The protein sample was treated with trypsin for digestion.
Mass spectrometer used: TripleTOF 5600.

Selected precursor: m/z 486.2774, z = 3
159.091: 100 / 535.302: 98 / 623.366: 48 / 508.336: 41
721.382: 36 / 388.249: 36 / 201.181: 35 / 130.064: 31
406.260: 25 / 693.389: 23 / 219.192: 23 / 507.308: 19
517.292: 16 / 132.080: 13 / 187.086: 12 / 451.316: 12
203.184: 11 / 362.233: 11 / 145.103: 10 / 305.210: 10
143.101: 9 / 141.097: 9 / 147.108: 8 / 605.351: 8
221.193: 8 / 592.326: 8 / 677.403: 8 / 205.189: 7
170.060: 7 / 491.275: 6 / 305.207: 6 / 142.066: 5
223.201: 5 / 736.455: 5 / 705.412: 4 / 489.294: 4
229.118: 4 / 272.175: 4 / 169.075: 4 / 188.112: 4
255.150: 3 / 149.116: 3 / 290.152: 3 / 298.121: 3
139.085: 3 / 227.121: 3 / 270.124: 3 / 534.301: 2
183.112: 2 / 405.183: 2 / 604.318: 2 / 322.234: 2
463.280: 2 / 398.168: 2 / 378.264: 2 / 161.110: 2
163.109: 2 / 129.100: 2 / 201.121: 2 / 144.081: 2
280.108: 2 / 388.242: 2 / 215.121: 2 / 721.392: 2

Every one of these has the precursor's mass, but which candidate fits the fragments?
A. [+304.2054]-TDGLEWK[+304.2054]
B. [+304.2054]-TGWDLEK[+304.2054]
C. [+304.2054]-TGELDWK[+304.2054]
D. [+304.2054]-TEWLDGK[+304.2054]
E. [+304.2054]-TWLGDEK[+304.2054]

D, peptide [+304.2054]-TEWLDGK[+304.2054]. Count of matched b and y ions: 2 for A, 3 for B, 5 for C, 7 for D and 3 for E.

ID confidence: 99%
Ions assigned: 451.316: y_1; 508.336: y_2; 623.366: y_3; 736.455: y_4; 406.260: b_1; 535.302: b_2; 721.382: b_3; 605.351: y_3-H2O; 517.292: b_2-H2O; 378.264: a_1; 507.308: a_2; 693.389: a_3; 201.121: internal-LD-CO; 229.118: internal-LD; 159.091: W immonium; 305.210: cleaved tag